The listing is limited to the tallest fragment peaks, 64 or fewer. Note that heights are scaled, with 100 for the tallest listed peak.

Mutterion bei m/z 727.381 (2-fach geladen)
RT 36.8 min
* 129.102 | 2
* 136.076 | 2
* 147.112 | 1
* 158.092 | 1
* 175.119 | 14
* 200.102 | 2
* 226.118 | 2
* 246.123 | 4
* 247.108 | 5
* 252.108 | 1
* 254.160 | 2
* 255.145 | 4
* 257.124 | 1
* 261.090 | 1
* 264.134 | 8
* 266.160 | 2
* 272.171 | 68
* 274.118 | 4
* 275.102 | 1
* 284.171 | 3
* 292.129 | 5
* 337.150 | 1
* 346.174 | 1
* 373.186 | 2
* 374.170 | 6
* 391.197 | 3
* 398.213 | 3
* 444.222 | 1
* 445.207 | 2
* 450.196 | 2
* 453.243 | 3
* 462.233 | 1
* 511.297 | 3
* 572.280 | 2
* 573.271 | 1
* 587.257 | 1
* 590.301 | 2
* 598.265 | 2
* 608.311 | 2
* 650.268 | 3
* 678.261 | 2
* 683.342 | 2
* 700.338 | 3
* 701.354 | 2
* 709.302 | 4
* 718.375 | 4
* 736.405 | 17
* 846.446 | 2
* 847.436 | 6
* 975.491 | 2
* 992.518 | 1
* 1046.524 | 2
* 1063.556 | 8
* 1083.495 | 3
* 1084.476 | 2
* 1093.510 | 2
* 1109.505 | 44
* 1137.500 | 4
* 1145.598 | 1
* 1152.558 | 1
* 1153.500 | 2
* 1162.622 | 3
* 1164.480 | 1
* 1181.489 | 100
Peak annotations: y1 +K (147.112), y2 +H (284.171), y3 +N (398.213), y4 +L (511.297), y6 +PQ (736.405), y8 +QQ (992.518), y9 +A (1063.556), y10 +V (1162.622), b2 +QY (292.129), b3 +V (391.197), b4 +A (462.233), y1-18 (129.102), y2-18 (266.160), y7-17 (847.436), y8-17 (975.491), y9-17 (1046.524), y10-17 (1145.598), b2-18 (274.118), b2-17 (275.102), b3-18 (373.186), b3-17 (374.170), b4-18 (444.222), b4-17 (445.207), b5-18 (572.280), b5-17 (573.271), b6-18 (700.338), a2 (264.134), prec-18^2 (718.375), int PQLN (453.243), int PQLNH (590.301), immonium Y (136.076)
Top candidate: QYVAQQPQLNHK
Match confidence: 0.99
Elemental formula: C64H100N20O19
Monoisotopic mass: 1452.7474 Da
Bond coverage: 8 of 11
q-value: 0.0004
Cleavage: one end was not made by the enzyme

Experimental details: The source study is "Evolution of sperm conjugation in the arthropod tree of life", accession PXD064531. Sample conditions: organism: Cuerna striata; material: spermatostyles (pooled from several males); extract: SDS-PAGE gel slice, in-gel tryptic digest; fraction: gel slice 2. Peptides were produced with trypsin as the protease. For these measurements the instrument was Orbitrap Fusion Lumos.